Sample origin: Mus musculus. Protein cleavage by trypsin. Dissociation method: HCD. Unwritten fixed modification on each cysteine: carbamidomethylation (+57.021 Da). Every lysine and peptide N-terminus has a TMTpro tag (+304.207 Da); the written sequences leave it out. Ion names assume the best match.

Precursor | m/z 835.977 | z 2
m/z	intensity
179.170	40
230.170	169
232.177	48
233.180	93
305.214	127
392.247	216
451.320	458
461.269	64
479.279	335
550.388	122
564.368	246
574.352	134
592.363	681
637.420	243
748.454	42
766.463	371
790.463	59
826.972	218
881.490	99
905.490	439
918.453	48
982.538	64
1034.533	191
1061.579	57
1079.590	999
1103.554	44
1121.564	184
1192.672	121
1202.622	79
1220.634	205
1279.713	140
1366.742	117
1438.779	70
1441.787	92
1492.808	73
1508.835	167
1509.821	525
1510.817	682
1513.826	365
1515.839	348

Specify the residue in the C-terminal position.
It is lysine (K).

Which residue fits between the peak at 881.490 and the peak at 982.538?
Spacing 101.048 -> threonine (T), residue mass 101.048.

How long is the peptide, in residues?
10 residues long.

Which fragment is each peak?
{"tag ion": 305.21, "b1": 392.25, "y1": 451.32, "b2-H2O": 461.27, "b2": 479.28, "y2": 550.39, "a3": 564.37, "b3-H2O": 574.35, "b3": 592.36, "y3": 637.42, "y4-H2O": 748.45, "y4": 766.46, "b5": 790.46, "precursor-H2O^2": 826.97, "y5": 881.49, "b6": 905.49, "y6": 982.54, "b7": 1034.53, "y7-H2O": 1061.58, "y7": 1079.59, "b8-H2O": 1103.55, "b8": 1121.56, "y8": 1192.67, "b9-H2O": 1202.62, "b9": 1220.63, "y9": 1279.71}

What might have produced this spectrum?
1) SSLPTDESVK | very strong, 99%

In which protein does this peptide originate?
Protein sel-1 homolog 1 (Sel1l, Q9Z2G6), residues 38 to 47.